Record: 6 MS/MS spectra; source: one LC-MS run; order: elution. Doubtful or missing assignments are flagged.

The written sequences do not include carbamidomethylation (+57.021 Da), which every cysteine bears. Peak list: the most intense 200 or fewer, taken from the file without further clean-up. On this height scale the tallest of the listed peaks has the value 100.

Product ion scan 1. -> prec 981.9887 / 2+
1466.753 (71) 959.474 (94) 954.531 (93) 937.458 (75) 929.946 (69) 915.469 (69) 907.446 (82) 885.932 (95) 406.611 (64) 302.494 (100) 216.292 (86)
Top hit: CSIERRLSALCHSTATV at M+2
Conf.: 0.50
Identified fragments:
b7+ 915.469
y9+ 959.474

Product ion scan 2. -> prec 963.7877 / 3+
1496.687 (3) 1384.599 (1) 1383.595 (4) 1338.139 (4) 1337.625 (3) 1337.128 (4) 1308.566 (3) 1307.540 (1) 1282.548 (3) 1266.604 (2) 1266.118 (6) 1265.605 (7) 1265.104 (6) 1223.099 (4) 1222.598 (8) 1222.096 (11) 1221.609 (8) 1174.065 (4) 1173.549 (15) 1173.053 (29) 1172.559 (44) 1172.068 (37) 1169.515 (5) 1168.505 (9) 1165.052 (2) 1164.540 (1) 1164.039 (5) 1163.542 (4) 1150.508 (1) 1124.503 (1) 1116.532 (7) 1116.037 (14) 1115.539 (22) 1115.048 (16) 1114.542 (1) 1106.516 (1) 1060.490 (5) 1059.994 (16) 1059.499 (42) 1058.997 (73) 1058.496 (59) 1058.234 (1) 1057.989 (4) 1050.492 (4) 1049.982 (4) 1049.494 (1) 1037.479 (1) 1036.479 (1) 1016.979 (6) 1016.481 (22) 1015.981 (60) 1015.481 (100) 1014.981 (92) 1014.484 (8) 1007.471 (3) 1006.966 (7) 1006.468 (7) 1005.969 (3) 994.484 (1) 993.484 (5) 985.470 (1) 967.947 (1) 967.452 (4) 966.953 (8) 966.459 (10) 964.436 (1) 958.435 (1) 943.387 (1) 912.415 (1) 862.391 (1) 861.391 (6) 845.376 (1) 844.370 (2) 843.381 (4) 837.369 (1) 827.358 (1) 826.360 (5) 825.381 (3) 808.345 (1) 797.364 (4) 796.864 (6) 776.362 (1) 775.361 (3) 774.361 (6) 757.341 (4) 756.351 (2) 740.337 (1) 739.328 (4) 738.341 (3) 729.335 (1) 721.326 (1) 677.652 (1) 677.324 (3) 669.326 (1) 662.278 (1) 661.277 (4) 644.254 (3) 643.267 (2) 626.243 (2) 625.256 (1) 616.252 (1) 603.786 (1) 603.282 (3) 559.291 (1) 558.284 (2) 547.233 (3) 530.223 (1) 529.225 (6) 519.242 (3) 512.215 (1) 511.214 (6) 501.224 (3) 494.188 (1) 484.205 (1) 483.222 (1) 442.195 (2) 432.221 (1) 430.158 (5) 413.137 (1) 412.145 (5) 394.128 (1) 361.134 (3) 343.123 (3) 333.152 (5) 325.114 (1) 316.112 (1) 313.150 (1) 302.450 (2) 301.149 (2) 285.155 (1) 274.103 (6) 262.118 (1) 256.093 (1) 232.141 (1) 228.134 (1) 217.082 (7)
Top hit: SEGSSVNLSPPLEQCVPDRGQQYQ(+0.98)GR
Conf.: 0.35
Runners-up: SEGSSVNLSPPLEQCVPDRGQ(+0.98)QYQGR, 0.30; SEGSSVNLSPPLEQCVPDRGQQ(+0.98)YQGR, 0.30
Identified fragments for the first candidate:
b2+ 217.082
internal-NL 228.134
y2+ 232.141
b3-H2O+ 256.093
b3+ 274.103
internal-SVN 301.149
b4-H2O+ 343.123
b4+ 361.134
b5-H2O+ 430.158
a6+ 519.242
b6-H2O+ 529.225
b6-H2O+ iso1 530.223
b6+ 547.233
y10++ 603.282
y10++ iso1 603.786
b7-H2O+ 643.267
b7-NH3+ 644.254
b7+ 661.277
b7+ iso1 662.278
b8-H2O+ 756.351
b8-NH3+ 757.341
b8+ 774.361
b8+ iso1 775.361
b8+ iso2 776.362
y13++ 796.864
y13++ iso1 797.364
y7+ 837.369
b9-H2O+ 843.381
b9-NH3+ 844.370
b9-NH3+ iso1 845.376
b9+ 861.391
b9+ iso1 862.391
b10+ 958.435
y16++ 966.459
y16++ iso1 966.953
y16++ iso2 967.452
y16++ iso3 967.947
y8+ 993.484
y8+ iso1 994.484
y17-H2O++ 1005.969
y17-NH3++ 1006.468
y17-NH3++ iso1 1006.966
y17-NH3++ iso2 1007.471
y17++ 1014.981
y17++ iso1 1015.481
y17++ iso2 1015.981
y17++ iso3 1016.481
b11-H2O+ 1037.479
y18-H2O++ 1049.494
y18-NH3++ 1049.982
y18-NH3++ iso1 1050.492
y18++ 1058.496
y18++ iso1 1058.997
y18++ iso2 1059.499
y18++ iso3 1059.994
y19-NH3++ 1106.516
y19++ 1115.048
y20-NH3++ 1163.542
y20-NH3++ iso1 1164.039
y20-NH3++ iso2 1164.540
y20-NH3++ iso3 1165.052
y20++ 1172.068
y21++ 1221.609
b23++ 1265.104
b23++ iso1 1265.605
b23++ iso2 1266.118
y24++ 1337.128
y24++ iso1 1337.625

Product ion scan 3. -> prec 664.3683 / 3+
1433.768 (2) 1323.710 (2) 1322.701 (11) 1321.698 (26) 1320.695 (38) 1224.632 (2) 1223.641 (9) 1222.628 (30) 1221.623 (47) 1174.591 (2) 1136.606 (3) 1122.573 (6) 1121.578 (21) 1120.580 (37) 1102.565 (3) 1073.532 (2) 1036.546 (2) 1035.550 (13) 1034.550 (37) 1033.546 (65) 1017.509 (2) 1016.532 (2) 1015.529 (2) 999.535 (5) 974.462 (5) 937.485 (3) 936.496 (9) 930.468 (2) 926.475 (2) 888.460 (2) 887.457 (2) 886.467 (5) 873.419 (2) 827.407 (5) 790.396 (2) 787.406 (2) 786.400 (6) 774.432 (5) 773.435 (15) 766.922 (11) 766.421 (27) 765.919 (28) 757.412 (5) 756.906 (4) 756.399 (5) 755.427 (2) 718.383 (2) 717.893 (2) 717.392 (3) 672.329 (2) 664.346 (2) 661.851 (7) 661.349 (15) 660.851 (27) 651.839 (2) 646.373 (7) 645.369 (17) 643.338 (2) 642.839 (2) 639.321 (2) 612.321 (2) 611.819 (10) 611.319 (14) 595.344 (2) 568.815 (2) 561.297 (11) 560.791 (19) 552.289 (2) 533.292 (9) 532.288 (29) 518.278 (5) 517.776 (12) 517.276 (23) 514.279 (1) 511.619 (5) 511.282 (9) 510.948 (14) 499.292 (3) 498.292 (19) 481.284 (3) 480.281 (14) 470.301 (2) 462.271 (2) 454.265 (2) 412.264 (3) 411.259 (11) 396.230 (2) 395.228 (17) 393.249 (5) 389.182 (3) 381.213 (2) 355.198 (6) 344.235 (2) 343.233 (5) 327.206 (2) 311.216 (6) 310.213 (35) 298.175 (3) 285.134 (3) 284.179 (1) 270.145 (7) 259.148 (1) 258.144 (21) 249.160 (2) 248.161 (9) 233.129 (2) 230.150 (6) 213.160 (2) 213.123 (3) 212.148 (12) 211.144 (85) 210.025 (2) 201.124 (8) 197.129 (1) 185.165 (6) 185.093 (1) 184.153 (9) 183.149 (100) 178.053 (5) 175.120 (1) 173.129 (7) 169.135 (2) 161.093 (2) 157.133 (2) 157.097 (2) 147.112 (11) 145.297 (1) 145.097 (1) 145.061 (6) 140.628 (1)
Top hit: unknown

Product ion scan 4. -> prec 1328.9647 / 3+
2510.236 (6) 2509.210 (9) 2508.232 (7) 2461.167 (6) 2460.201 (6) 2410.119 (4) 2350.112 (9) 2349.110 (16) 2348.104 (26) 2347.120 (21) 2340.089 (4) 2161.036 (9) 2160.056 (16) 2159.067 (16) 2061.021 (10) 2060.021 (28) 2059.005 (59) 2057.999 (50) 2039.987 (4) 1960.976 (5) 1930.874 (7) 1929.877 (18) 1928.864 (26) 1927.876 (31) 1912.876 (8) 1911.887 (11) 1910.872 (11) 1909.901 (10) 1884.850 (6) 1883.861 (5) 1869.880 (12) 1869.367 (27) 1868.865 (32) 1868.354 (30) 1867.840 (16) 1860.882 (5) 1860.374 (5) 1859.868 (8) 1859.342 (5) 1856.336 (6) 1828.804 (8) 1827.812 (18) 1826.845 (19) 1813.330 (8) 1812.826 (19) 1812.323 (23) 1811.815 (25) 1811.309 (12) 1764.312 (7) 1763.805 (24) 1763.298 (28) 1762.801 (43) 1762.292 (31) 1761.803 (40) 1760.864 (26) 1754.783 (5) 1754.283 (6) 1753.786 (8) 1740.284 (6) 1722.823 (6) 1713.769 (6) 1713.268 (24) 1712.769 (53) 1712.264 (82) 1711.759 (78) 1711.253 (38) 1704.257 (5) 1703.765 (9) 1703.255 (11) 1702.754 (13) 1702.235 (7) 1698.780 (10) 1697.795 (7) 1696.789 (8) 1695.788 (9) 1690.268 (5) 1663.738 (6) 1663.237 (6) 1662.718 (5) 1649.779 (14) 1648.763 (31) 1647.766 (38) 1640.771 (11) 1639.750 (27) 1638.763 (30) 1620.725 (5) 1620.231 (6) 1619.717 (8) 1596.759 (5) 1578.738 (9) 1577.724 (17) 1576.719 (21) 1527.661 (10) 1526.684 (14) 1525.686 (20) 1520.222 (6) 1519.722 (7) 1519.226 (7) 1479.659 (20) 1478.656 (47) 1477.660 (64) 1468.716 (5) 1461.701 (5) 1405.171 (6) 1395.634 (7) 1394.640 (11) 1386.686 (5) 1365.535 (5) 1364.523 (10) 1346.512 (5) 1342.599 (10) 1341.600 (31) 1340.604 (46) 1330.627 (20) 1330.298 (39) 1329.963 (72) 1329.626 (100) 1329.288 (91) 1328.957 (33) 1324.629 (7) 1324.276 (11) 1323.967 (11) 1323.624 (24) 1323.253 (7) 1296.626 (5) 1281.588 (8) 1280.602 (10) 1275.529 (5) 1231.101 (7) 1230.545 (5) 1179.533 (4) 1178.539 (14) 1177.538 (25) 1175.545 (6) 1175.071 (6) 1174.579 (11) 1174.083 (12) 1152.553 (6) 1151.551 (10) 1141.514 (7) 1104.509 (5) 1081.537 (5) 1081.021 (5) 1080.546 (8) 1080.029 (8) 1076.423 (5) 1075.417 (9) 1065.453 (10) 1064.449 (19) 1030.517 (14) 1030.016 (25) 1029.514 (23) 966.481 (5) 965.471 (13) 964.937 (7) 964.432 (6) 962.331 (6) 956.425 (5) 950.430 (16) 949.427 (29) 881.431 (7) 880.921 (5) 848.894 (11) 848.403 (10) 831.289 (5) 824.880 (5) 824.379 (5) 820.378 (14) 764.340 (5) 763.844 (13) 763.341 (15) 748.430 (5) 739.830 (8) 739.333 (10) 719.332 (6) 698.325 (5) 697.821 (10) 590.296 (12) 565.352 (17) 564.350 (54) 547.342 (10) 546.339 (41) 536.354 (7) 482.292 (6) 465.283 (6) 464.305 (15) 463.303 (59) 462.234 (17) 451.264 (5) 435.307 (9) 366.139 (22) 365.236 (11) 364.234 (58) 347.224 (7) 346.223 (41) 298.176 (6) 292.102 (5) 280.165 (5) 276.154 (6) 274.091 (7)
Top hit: HLIVTPSGCGEQ(+0.98)NMIGMTPTVIAVHYLDETEQWEK
Conf.: 0.95
Theoretical neutral mass: 3983.8744 Da
Error: -0.5 ppm
Identified fragments:
y2+ 276.154
internal-VTP-H2O 280.165
internal-VTP 298.176
b3-H2O+ 346.223
b3-H2O+ iso1 347.224
b3+ 364.234
b3+ iso1 365.236
a4+ 435.307
y3+ 462.234
b4+ 463.303
b4+ iso1 464.305
a5+ 536.354
b5-H2O+ 546.339
b5-H2O+ iso1 547.342
b5+ 564.350
b5+ iso1 565.352
y4+ 590.296
b13++ 697.821
b13++ iso1 698.325
y5+ 719.332
y11++ 739.333
y11++ iso1 739.830
b7+ 748.430
b14++ 763.341
b14++ iso1 763.844
b14++ iso2 764.340
y6+ 820.378
y13++ 824.379
y13++ iso1 824.880
b16++ 848.403
y14++ 880.921
y7+ 949.427
y7+ iso1 950.430
b18++ 964.432
b18++ iso1 964.937
b9+ 965.471
b9+ iso1 966.481
y17++ 1029.514
y17++ iso1 1030.016
y17++ iso2 1030.517
y8+ 1064.449
y8+ iso1 1065.453
y18++ 1080.029
b21-NH3++ 1104.509
b11+ 1151.551
b11+ iso1 1152.553
y20++ 1174.083
y20++ iso1 1174.579
y9+ 1177.538
y9+ iso1 1178.539
y9+ iso2 1179.533
b12+ 1280.602
prec+++ 1328.957
prec+++ iso1 1329.288
prec+++ iso2 1329.626
prec+++ iso3 1329.963
y10+ 1340.604
y10+ iso1 1341.600
y10+ iso2 1342.599
b13+ 1394.640
b13+ iso1 1395.634
y11+ 1477.660
y11+ iso1 1478.656
y11+ iso2 1479.659
b14+ 1525.686
b14+ iso1 1526.684
y12+ 1576.719
y12+ iso1 1577.724
y12+ iso2 1578.738
b15+ 1638.763
y13+ 1647.766
y13+ iso1 1648.763
y13+ iso2 1649.779
y29++ 1662.718
b16+ 1695.788
b16+ iso1 1696.789
b16+ iso2 1697.795
y30-H2O++ 1702.235
y30++ 1711.253
y30++ iso1 1711.759
y30++ iso2 1712.264
y30++ iso3 1712.769
b32-NH3++ 1753.786
b32-NH3++ iso1 1754.283
b32-NH3++ iso2 1754.783
y14+ 1760.864
y31++ 1761.803
y31++ iso1 1762.292
y31++ iso2 1762.801
y31++ iso3 1763.298
y32++ 1811.309
y32++ iso1 1811.815
y32++ iso2 1812.323
y32++ iso3 1812.826
b17+ 1826.845
y33-NH3++ 1859.342
y33++ 1867.840
y33++ iso1 1868.354
y33++ iso2 1868.865
y33++ iso3 1869.367
b18-NH3+ 1910.872
b18-NH3+ iso1 1911.887
b18-NH3+ iso2 1912.876
b18+ 1927.876
b18+ iso1 1928.864
b18+ iso2 1929.877
b18+ iso3 1930.874
y16+ 1960.976
y17-H2O+ 2039.987
y17+ 2057.999
y17+ iso1 2059.005
y17+ iso2 2060.021
y17+ iso3 2061.021
y18+ 2159.067
y18+ iso1 2160.056
y20+ 2347.120
y21+ 2460.201
b24+ 2508.232

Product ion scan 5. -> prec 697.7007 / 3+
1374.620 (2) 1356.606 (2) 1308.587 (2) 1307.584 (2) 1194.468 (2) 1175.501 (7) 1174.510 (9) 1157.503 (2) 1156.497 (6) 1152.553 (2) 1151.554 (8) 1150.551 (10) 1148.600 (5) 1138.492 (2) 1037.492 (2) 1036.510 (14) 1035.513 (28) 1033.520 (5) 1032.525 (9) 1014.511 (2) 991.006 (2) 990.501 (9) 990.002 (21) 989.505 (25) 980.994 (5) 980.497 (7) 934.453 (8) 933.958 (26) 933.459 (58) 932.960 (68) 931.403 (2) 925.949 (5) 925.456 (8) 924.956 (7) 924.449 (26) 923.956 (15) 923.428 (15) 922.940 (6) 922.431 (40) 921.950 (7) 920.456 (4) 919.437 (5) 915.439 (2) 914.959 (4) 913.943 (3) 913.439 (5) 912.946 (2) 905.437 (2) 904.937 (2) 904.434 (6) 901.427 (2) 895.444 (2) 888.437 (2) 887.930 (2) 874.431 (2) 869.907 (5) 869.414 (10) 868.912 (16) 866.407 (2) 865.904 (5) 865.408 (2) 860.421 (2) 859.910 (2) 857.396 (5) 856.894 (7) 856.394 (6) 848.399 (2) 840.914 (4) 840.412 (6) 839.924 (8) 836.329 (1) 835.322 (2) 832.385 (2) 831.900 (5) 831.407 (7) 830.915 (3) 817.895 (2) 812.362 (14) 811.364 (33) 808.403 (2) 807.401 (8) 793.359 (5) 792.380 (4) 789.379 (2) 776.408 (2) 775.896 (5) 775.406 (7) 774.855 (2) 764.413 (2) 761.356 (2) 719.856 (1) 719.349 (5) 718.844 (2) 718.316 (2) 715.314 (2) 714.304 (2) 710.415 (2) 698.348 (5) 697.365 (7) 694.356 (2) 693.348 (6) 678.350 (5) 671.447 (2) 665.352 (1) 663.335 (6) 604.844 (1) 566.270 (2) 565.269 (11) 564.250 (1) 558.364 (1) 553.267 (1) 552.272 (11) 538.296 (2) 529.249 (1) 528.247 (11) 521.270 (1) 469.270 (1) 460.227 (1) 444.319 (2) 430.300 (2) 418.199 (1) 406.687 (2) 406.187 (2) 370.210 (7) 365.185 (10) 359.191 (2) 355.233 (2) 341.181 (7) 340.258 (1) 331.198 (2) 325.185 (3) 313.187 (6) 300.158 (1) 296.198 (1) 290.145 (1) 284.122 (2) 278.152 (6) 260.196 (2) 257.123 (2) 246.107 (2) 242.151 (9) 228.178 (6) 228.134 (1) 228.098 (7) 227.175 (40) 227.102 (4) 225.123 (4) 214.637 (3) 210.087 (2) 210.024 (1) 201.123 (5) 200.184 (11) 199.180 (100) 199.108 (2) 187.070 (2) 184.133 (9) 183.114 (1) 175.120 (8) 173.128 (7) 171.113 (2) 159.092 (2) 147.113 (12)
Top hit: ILGEELGFASLHDLQLLGK with a potassium ion in place of a proton (+37.956 Da) (unlocalised)
Conf.: 0.30
Identified fragments:
y1+ 147.113
internal-LG 171.113
internal-SL-CO 173.128
internal-SL-H2O 183.114
internal-GE 187.070
a2+ 199.180
a2+ iso1 200.184
internal-SL 201.123
b2+ 227.175
b2+ iso1 228.178
internal-LQ 242.151
internal-LQL 355.233
y4+ 430.300
y5+ 558.364
y6+ 671.447
y14++ 775.406
y7-NH3+ 807.401
y7-NH3+ iso1 808.403
y15-H2O++ 830.915
b15++ 831.407
y15++ 839.924
b16++ 887.930
b16++ iso1 888.437
y16-H2O++ 895.444
y16++ 904.434
y16++ iso1 904.937
y16++ iso2 905.437
y17-H2O++ 923.956
y17-NH3++ 924.449
y17-NH3++ iso1 924.956
y17-NH3++ iso2 925.456
y17++ 932.960
y17++ iso1 933.459
y17++ iso2 933.958
y17++ iso3 934.453
y18-H2O++ 980.497
y18-H2O++ iso1 980.994
y18++ 989.505
y18++ iso1 990.002
y18++ iso2 990.501
y18++ iso3 991.006

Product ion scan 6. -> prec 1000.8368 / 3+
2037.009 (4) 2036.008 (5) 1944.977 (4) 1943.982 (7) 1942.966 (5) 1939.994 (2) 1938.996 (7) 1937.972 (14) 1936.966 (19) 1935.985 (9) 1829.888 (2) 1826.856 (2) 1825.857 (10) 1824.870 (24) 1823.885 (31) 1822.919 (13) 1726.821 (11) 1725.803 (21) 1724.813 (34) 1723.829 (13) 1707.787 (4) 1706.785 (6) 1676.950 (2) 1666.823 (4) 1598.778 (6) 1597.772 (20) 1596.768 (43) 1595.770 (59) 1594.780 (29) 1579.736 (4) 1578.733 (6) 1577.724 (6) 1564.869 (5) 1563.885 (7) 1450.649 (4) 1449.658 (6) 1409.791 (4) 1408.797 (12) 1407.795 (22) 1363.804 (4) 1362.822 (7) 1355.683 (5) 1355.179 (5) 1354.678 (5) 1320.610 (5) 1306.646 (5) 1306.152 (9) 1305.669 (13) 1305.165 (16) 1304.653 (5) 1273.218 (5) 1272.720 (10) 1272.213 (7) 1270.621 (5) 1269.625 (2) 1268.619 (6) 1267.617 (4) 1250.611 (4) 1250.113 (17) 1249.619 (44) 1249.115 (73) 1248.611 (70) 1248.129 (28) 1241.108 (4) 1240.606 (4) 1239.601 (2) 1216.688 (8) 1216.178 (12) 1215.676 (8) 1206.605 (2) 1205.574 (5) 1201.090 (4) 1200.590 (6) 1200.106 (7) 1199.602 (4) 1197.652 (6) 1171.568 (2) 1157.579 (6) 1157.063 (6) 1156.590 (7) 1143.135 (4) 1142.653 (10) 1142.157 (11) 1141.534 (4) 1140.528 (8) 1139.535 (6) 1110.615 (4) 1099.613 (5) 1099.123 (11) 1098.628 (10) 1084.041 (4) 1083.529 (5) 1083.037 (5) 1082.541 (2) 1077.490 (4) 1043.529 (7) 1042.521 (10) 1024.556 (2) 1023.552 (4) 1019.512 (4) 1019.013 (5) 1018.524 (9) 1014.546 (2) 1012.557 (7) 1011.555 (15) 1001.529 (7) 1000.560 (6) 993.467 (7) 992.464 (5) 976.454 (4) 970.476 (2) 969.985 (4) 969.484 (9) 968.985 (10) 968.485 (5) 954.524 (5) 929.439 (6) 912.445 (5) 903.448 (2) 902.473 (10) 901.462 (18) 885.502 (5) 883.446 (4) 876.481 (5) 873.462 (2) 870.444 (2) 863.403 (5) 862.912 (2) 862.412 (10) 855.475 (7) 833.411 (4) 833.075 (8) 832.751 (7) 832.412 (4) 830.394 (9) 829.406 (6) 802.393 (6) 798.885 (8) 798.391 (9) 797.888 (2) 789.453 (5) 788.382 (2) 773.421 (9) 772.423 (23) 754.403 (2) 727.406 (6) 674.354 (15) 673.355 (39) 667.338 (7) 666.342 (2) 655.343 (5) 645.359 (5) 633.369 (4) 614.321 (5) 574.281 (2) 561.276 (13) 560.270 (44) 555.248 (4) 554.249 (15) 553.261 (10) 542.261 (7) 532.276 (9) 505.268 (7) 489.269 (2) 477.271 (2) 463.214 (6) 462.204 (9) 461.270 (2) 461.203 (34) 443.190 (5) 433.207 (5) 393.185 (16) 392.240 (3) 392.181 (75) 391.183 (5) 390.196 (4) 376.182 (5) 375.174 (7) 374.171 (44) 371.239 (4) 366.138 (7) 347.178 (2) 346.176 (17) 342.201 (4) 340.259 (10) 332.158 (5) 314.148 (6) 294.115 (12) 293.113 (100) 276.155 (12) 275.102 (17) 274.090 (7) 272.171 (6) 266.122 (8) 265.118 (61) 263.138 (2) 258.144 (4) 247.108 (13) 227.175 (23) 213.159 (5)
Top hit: EYVLPSFEVIVEPTEKFYYIYN(+0.98)EK
Conf.: 0.98
Theoretical neutral mass: 2999.4732 Da
Error: +5.1 ppm
Identified fragments:
internal-VL 213.159
y2-H2O+ 258.144
internal-YV 263.138
a2+ 265.118
a2+ iso1 266.122
b2-H2O+ 275.102
y2+ 276.155
b2+ 293.113
b2+ iso1 294.115
internal-EVI 342.201
b3-H2O+ 374.171
b3-H2O+ iso1 375.174
y3+ 391.183
b3+ 392.181
b3+ iso1 393.185
internal-PSFE 461.203
internal-PSFE iso1 462.204
a4+ 477.271
internal-FEVI 489.269
b4+ 505.268
y4+ 554.249
internal-YIYN(+0.98) 555.248
internal-PSFEV 560.270
internal-PSFEV iso1 561.276
y5+ 667.338
internal-PSFEVI 673.355
internal-PSFEVI iso1 674.354
y12++ 798.391
y6+ 830.394
y21+++ 870.444
y14-H2O++ 903.448
y14++ 912.445
y15++ 968.985
y15++ iso1 969.484
y15++ iso2 969.985
y7+ 993.467
y16++ 1018.524
y17++ 1083.037
y17++ iso1 1083.529
y8+ 1140.528
y8+ iso1 1141.534
y18++ 1156.590
y19++ 1200.106
y20-H2O++ 1239.601
y20++ 1248.611
y20++ iso1 1249.115
y20++ iso2 1249.619
y20++ iso3 1250.113
y9+ 1268.619
y9+ iso1 1269.625
y21++ 1305.165
y21++ iso1 1305.669
y22++ 1354.678
y22++ iso1 1355.179
y22++ iso2 1355.683
y12+ 1595.770
y12+ iso1 1596.768
y12+ iso2 1597.772
y12+ iso3 1598.778
y13-H2O+ 1706.785
y13-H2O+ iso1 1707.787
y13+ 1724.813
y13+ iso1 1725.803
y13+ iso2 1726.821
y14+ 1823.885
y15+ 1936.966
y15+ iso1 1937.972
y16+ 2036.008
y16+ iso1 2037.009

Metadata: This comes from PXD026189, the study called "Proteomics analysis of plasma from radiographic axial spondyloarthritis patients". Organism(s): Homo sapiens. The sample: material: depleted plasma; treatment: adalimumab; clinical group: axial spondyloarthritis, non-responder. enzyme=trypsin. Data acquired on Q Exactive HF.